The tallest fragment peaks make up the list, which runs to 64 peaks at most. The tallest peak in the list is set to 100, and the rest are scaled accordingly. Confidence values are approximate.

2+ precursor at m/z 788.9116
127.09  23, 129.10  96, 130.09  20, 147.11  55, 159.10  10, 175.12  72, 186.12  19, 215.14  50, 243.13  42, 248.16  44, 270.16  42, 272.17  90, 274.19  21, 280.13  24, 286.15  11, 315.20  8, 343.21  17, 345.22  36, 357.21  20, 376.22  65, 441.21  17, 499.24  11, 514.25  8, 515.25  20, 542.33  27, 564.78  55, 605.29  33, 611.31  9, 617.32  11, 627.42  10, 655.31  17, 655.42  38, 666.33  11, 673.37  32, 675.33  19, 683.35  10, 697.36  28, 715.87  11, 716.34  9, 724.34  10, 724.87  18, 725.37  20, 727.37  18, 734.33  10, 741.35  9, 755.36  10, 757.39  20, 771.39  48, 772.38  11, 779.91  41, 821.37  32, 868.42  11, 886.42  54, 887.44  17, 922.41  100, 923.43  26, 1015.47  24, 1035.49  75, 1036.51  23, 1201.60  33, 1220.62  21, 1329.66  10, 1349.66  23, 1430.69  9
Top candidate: KVEK(cam)ITSEGGDGATK
Match confidence: 0.90
PTMs: carbamidomethylation on K4
Chemical formula: C65H113N19O26
Precursor neutral mass: 1575.809 Da
Peak labels: y1-H2O at 129.10, y1-NH3 at 130.09, y1 at 147.11, y2 at 248.16, b3 at 357.21, y4 at 376.22, b4 at 542.33, y7 at 605.29, a5 at 627.42, b5 at 655.42, y13-H2O++ at 666.33, y13++ at 675.33, b14++ at 715.87, y14-NH3++ at 716.34, y14++ at 724.87, y14++ iso1 at 725.37, y8 at 734.33, prec-H2O++ at 779.91, y9 at 821.37, y10 at 922.41, y11 at 1035.49, b11 at 1201.60, y12 at 1220.62, b13 at 1329.66, y13 at 1349.66, b14 at 1430.69

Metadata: Sample: Mus musculus. Sample conditions: genotype: wild type. Enzyme: trypsin. Data were collected with HCD fragmentation on Q Exactive Plus.